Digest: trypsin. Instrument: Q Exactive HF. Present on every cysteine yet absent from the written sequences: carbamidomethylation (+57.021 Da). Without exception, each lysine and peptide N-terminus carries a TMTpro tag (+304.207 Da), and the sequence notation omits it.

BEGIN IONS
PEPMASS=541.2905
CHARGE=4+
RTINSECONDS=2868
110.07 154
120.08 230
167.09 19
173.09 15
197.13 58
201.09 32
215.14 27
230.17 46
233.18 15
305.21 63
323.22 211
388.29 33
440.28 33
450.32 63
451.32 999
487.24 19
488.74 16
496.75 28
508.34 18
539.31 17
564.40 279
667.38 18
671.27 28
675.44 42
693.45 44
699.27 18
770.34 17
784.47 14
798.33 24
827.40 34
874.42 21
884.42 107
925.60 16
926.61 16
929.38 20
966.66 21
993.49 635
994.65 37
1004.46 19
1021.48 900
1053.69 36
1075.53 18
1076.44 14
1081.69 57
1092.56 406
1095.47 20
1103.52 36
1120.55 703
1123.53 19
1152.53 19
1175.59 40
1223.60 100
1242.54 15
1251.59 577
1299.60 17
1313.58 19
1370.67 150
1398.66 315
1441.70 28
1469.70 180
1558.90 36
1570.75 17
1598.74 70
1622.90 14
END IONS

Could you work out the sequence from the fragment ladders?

The neutral mass is 2161.133 Da for the 4+ precursor at m/z 541.2905.

y series read C-terminus first; origin at water plus a proton (19.018):
y1 451.32: +432.30 = K(+304.21)
y2 564.40: +113.08 = L/I
y3 693.45: +129.05 = E
Interval from the last y ion to the full peptide (MH+): 1468.69 = an unassigned stretch

Series: b; read from: N-terminus; start: a proton (1.007):
b2 539.31: +538.30 = possibly A + Y, or F + S, or H + P, after taking off the terminal +304.21 (order not shown)
b3 667.38: +128.07 = Q
b4 827.40: +160.02 = C(+57.02)
b5 884.42: +57.02 = G
b6 1021.48: +137.06 = H
b7 1120.55: +99.07 = V
b8 1251.59: +131.04 = M
b9 1398.66: +147.07 = F
b10 1469.70: +71.04 = A
b11 1598.74: +129.04 = E
Remainder from the last b ion to MH+ minus water: 545.39 = possibly K(+304.21) + L/I (order not shown)

These steps get as far as {538.30}QCGHVMFAELK, leaving the gaps open. Mass does not tell L from I, so L stands for either.

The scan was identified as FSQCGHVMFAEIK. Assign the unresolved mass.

538.30: [+304.2071]-FS, 538.308 by calculation
Whole peptide: calculated 2161.131 Da, measured 2161.133.

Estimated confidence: firm, 99%
What each peak is: 110.07 is Imm-H | 120.08 is Imm-F | 173.09 is int. AE-CO | 201.09 is int. AE | 305.21 is intact tag | 451.32 is y1 | 539.31 is b2 | 564.40 is y2 | 667.38 is b3 | 675.44 is y3-H2O | 693.45 is y3 | 827.40 is b4 | 884.42 is b5 | 993.49 is a6 | 1004.46 is b6-NH3 | 1021.48 is b6 | 1092.56 is a7 | 1103.52 is b7-NH3 | 1120.55 is b7 | 1223.60 is a8 | 1251.59 is b8 | 1370.67 is a9 | 1398.66 is b9 | 1441.70 is a10 | 1469.70 is b10 | 1570.75 is a11 | 1598.74 is b11